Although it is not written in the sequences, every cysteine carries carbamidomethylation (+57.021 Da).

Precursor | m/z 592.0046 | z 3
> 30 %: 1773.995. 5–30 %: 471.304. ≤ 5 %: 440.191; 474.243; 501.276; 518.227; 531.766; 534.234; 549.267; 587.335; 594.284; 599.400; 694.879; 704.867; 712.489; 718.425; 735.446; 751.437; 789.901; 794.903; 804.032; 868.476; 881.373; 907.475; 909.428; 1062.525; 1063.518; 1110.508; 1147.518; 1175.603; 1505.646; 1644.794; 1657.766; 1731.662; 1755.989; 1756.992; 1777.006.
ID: VRVYSLNDDLKPAKR (prob. 90%)
Modified residues: none | Molecular formula: C78H132N24O23 | Explained intensity: 76% | Bonds covered: 4 of 14 | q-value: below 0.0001 | Source protein: Complement C5 (C5, P01031) | Taxon: Homo sapiens | Order not shown by the fragments: V1-L6, N7-D9, P12-R15
Annotated peaks:
m/z 471.304: y4
m/z 501.276: b4-NH3
m/z 531.766: b9(2+)
m/z 587.335: b5-H2O
m/z 599.400: y5
m/z 712.489: y6
m/z 718.425: b6
m/z 1062.525: b9
m/z 1175.603: b10
m/z 1773.995: parent

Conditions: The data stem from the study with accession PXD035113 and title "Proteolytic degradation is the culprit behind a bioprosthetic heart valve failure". Derived from Homo sapiens. Digestion of the proteins employed trypsin. The experiment used maXis as its mass spectrometer.